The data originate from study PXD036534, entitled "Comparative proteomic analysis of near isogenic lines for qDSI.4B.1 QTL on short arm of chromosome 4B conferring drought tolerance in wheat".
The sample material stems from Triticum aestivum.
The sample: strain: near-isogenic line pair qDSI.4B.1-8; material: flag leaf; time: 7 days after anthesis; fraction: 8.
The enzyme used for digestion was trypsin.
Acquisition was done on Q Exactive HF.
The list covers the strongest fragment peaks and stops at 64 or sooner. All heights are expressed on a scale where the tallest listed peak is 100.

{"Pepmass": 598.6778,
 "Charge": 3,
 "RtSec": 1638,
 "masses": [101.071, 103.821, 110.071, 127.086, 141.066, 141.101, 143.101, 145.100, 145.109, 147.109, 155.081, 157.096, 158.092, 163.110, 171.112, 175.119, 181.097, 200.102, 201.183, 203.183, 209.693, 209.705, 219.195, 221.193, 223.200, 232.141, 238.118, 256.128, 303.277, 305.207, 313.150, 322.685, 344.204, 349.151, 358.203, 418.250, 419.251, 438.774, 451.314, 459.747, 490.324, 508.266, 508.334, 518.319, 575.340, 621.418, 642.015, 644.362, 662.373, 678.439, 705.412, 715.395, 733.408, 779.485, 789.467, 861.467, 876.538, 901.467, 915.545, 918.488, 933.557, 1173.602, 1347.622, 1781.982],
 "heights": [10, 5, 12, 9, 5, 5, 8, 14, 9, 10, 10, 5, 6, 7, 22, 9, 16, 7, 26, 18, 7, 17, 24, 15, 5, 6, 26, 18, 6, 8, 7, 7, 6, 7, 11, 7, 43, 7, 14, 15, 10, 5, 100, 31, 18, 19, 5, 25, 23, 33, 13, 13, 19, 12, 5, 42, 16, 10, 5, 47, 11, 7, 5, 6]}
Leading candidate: (+304.21)-NVGSAQGPTGLGK(+304.21) (0.90)
Mods: an iTRAQ 8-plex tag on the N-terminus and an iTRAQ 8-plex tag on K13 | Cleavages seen: 12 of 12 | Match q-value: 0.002 | From protein: Photosystem II CP43 reaction center protein (psbC, Q9XPS4) | Species: Triticum aestivum | Observed mass: 1793.012 Da | Peptide ends: one end was not made by the enzyme | Stretches of unproven order: none
Annotated peaks:
y1 451.314
y2 508.334
y3 621.418
y4 678.439
y5 779.485
y6 876.538
y6++ 438.774
y7 933.557
b1 419.251
b2 518.319
b3 575.340
b4 662.373
b5 733.408
b6 861.467
b7 918.488
b10 1173.602
y7-H2O 915.545
b4-H2O 644.362
b5-H2O 715.395
b7-NH3 901.467
a2 490.324
a5 705.412
internal GP-CO 127.086
internal GP 155.081
internal VG 157.096
internal GL 171.112
internal AQ 200.102
internal GPT-H2O 238.118
internal GPT 256.128
internal GPTG 313.150
immonium Q 101.071